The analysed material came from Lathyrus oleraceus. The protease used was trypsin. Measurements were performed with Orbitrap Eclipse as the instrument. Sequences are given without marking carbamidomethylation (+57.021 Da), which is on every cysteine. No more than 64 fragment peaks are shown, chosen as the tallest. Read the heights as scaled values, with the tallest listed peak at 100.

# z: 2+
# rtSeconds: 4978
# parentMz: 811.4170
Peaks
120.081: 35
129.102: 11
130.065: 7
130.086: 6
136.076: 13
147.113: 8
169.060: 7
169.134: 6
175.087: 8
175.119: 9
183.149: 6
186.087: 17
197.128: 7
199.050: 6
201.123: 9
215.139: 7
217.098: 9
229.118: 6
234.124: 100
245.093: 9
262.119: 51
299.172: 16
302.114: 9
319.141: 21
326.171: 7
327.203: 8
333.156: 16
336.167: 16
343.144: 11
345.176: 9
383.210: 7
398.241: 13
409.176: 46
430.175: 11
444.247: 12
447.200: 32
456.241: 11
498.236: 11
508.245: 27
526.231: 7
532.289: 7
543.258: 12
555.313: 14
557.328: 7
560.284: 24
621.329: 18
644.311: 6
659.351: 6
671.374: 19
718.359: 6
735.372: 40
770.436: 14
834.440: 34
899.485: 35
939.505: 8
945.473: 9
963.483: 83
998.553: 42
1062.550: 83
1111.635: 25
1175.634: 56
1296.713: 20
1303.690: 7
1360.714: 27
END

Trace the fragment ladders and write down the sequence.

The 2+ precursor ion, m/z 811.4170, has neutral mass 1620.819 Da.

y series, C-terminal end first, starting from the mass of water plus a proton (19.018):
y1 147.113: +128.095 = K
y3 409.176: +262.063 = possibly D + M(+15.99), or M + M (order not shown)
y4 508.245: +99.069 = V
y5 621.329: +113.084 = L/I
y6 735.372: +114.043 = N
y7 834.440: +99.068 = V
y8 963.483: +129.043 = E
y9 1062.550: +99.067 = V
y10 1175.634: +113.084 = L/I
y11 1303.690: +128.056 = Q
Last y ion to whole peptide (MH+): 318.14 = a gap, left open

b-ion series, N-terminus onward, starting at 1.007 (a proton):
b2 262.119: +261.112 = possibly F + N (order not shown)
b3 319.141: +57.022 = G
b4 447.200: +128.059 = Q
b5 560.284: +113.084 = L/I
b6 659.351: +99.067 = V

So far the sequence reads [261.112 Da]GQLVEVNLV[262.063 Da]K, with masses in place of the unread parts. Read L as L or I.

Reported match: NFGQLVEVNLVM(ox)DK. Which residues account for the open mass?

NF weighs 261.111, for the gap of 261.112.
M(ox)D weighs 262.062, for the gap of 262.063.
Calculated mass 1620.818 Da; observed 1620.819 Da.

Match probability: 99%
Fragment matches: 147.113 (y1 +K) | 409.176 (y3 +M(ox)D) | 508.245 (y4 +V) | 621.329 (y5 +L) | 735.372 (y6 +N) | 834.440 (y7 +V) | 963.483 (y8 +E) | 1062.550 (y9 +V) | 1175.634 (y10 +L) | 1303.690 (y11 +Q) | 262.119 (b2 +NF) | 319.141 (b3 +G) | 447.200 (b4 +Q) | 560.284 (b5 +L) | 659.351 (b6 +V) | 129.102 (y1-H2O) | 130.086 (y1-NH3) | 345.176 (y3-CH4SO) | 444.247 (y4-CH4SO) | 557.328 (y5-CH4SO) | 671.374 (y6-CH4SO) | 899.485 (y8-CH4SO) | 945.473 (y8-H2O) | 998.553 (y9-CH4SO) | 1111.635 (y10-CH4SO) | 1296.713 (y12-CH4SO) | 245.093 (b2-NH3) | 302.114 (b3-NH3) | 430.175 (b4-NH3) | 543.258 (b5-NH3) | 234.124 (a2) | 532.289 (a5) | 186.087 (internal GQ) | 201.123 (internal VE-CO) | 229.118 (internal VE) | 299.172 (internal GQL) | 327.203 (internal VNL) | 333.156 (internal FGQ) | 398.241 (internal GQLV) | 120.081 (F immonium)